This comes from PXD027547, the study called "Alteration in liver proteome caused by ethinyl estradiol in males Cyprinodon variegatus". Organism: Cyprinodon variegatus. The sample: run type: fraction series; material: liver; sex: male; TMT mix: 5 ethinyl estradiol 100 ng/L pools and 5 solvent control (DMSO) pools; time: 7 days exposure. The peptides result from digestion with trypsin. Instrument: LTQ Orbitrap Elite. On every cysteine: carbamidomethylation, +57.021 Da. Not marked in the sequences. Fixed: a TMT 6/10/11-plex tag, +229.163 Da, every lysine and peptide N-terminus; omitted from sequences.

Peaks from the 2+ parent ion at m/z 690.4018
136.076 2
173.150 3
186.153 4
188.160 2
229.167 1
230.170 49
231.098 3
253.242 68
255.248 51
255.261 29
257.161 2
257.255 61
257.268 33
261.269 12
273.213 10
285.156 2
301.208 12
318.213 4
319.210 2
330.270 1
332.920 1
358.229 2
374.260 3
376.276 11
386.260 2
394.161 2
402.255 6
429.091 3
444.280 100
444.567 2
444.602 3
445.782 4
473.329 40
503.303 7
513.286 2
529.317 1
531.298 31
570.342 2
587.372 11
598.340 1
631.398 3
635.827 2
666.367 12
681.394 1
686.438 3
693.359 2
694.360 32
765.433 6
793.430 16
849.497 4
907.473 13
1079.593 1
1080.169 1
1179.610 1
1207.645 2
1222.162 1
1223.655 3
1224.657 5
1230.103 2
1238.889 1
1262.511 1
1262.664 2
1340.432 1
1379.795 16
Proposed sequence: ATEYVNPK (firm)
PTMs: only the fixed ones
Calculated mass: 1378.7862 Da
Share of listed intensity explained: 40%
Measured neutral mass: 1378.789 Da
Stretches of unproven order: none
Marked peaks:
136.076 2 Y immonium
173.150 3 unassigned
186.153 4 unassigned
188.160 2 unassigned
229.167 1 unassigned
230.170 49 tag ion
231.098 3 unassigned
253.242 68 unassigned
255.248 51 unassigned
255.261 29 unassigned
257.161 2 unassigned
257.255 61 unassigned
257.268 33 unassigned
261.269 12 unassigned
273.213 10 a1
285.156 2 unassigned
301.208 12 b1
318.213 4 unassigned
319.210 2 unassigned
330.270 1 unassigned
332.920 1 unassigned
358.229 2 unassigned
374.260 3 a2
376.276 11 y1
386.260 2 unassigned
394.161 2 internal TEY
402.255 6 b2
429.091 3 unassigned
444.280 100 unassigned
444.567 2 unassigned
444.602 3 unassigned
445.782 4 unassigned
473.329 40 y2
503.303 7 a3
513.286 2 b3-H2O
529.317 1 unassigned
531.298 31 b3
570.342 2 y3-NH3
587.372 11 y3
598.340 1 unassigned
631.398 3 unassigned
635.827 2 unassigned
666.367 12 a4
681.394 1 parent-H2O^2
686.438 3 y4
693.359 2 unassigned
694.360 32 b4
765.433 6 a5
793.430 16 b5
849.497 4 y5
907.473 13 b6
1079.593 1 y7
1080.169 1 unassigned
1179.610 1 unassigned
1207.645 2 unassigned
1222.162 1 unassigned
1223.655 3 unassigned
1224.657 5 unassigned
1230.103 2 unassigned
1238.889 1 unassigned
1262.511 1 unassigned
1262.664 2 unassigned
1340.432 1 unassigned
1379.795 16 parent